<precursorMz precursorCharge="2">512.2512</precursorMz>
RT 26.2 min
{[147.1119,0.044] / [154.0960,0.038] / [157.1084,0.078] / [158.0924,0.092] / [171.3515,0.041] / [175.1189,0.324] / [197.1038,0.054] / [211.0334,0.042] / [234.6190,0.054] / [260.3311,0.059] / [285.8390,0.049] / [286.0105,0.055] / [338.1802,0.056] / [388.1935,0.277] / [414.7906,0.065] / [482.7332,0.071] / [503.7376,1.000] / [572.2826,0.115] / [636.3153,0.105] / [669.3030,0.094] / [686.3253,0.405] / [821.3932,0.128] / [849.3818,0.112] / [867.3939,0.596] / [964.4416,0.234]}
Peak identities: y1+ = 175.1189; y2+ = 338.1802; y5+ = 636.3153; y8+ = 867.3939; b4+ = 388.1935; b6+ = 572.2826; b7+ = 686.3253; b8+ = 849.3818; y1-H2O+ = 157.1084; y1-NH3+ = 158.0924; b2-NH3+ = 197.1038; b7-NH3+ = 669.3030; a8+ = 821.3932; p-NH3++ = 503.7376
Candidates:
  RGSSPSNYR (99%)
PTMs: none
Formula: C41H66N16O15
Precursor error: -1.5 ppm
Share of listed intensity explained: 82%
Bonds covered: 5 of 8
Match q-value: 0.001
Observed mass: 1022.488 Da
Residues whose order the peaks leave open: G2-S4, P5-S6

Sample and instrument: Derived from Arabidopsis thaliana. The digest was prepared with trypsin.